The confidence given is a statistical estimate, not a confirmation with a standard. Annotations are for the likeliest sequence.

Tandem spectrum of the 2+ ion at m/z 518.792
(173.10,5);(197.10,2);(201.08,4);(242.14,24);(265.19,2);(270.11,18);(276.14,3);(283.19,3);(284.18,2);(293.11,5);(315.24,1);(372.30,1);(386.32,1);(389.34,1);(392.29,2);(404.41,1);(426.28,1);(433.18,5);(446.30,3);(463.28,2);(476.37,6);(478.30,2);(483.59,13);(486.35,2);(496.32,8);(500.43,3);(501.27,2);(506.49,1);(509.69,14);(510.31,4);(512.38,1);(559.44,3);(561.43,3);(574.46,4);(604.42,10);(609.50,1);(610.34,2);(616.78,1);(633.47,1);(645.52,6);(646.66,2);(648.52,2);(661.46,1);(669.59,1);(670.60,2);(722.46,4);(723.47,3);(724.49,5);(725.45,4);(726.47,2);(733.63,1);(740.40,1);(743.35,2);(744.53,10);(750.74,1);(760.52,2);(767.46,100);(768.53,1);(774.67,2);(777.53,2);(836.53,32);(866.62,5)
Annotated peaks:
m/z 767.46: y_6
m/z 242.14: a_2
m/z 270.11: b_2
m/z 509.69: prec-H2O 2+
m/z 744.53: b_6-NH3
m/z 604.42: y_5
m/z 476.37: y_4
m/z 866.62: y_7
m/z 433.18: b_3
m/z 561.43: b_4
m/z 276.14: y_2
m/z 648.52: b_5
m/z 768.53: y_6 M+1
First choice: (cam)-IVYQSLTR
Estimated confidence: strong
Explained intensity: 56%
Taxon: Bacillus subtilis
Residues whose order the peaks leave open: T7-R8

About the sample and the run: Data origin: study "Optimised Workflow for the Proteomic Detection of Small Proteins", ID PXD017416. The material is from Bacillus subtilis subsp. subtilis str. 168. Conditions of this sample: strain: 168 trp+; material: cells; extract: trypsin digest; method: LTQ Orbitrap Elite, CID. Proteins were digested with trypsin. Fragment ions were generated by CID. Expect fragment mass errors of up to 0.5 m/z.